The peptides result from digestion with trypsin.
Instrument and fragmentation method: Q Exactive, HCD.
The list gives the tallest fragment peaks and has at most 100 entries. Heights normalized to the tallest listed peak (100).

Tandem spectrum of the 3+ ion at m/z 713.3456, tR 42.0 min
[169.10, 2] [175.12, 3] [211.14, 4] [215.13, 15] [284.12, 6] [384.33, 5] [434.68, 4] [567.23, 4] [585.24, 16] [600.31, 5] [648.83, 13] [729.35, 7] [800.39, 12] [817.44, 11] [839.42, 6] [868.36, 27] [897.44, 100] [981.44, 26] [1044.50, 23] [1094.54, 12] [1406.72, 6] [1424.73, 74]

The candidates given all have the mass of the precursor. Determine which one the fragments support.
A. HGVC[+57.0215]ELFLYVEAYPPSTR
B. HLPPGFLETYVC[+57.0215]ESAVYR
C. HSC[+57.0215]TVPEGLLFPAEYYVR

(C)

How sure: 90%
Assigned peaks:
* 169.10 = int PA
* 175.12 = y1
* 284.12 = b5-H2O^2
* 434.68 = b8^2
* 567.23 = b5-H2O
* 585.24 = b5
* 600.31 = y4
* 729.35 = y5
* 800.39 = y6
* 868.36 = b8
* 897.44 = y7
* 981.44 = b9
* 1044.50 = y8
* 1094.54 = b10